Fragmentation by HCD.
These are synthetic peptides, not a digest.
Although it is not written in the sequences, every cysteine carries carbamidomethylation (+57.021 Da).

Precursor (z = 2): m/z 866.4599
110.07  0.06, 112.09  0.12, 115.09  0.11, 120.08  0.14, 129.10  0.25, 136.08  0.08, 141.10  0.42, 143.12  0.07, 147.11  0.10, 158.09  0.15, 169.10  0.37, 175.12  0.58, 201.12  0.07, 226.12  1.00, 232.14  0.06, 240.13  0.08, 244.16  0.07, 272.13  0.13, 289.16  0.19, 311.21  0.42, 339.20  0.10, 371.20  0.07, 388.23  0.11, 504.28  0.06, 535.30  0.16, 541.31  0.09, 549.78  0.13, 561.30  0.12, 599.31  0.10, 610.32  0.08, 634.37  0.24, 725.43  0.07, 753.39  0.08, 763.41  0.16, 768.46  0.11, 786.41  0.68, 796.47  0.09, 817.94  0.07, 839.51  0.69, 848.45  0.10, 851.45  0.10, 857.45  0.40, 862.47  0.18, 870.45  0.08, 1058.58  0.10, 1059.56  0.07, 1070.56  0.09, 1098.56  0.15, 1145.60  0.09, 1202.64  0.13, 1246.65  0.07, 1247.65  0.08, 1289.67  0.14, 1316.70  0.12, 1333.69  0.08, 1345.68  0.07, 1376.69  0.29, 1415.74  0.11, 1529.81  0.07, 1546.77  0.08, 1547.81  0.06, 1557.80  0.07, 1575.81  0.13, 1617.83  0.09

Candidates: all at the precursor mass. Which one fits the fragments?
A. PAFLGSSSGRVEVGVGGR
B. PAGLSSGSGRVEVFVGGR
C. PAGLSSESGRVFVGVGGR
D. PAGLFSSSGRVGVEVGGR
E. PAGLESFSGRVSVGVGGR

The answer is B, PAGLSSGSGRVEVFVGGR. b and y ions matched: 9 for A, 18 for B, 10 for C, 11 for D and 9 for E.

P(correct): 99%
Fragment matches:
Imm-R-17: 112.09
Imm-F: 120.08
a2: 141.10
y1-17: 158.09
b2: 169.10
y1: 175.12
LS internal: 201.12
b3: 226.12
y2: 232.14
y3-17: 272.13
y3: 289.16
a4: 311.21
b4: 339.20
y4-17: 371.20
y4: 388.23
y5: 535.30
b12(2+): 549.78
b13(2+): 599.31
y12(2+): 610.32
y6: 634.37
y7: 763.41
y17(2+): 817.94
precursor-18(2+): 857.45
y8: 862.47
b10: 870.45
y10-17: 1058.58
a12: 1070.56
b12: 1098.56
y11-17: 1145.60
y12-17: 1202.64
y13-17: 1289.67
y14-17: 1376.69
a17: 1529.81
b17: 1557.80
y17-17: 1617.83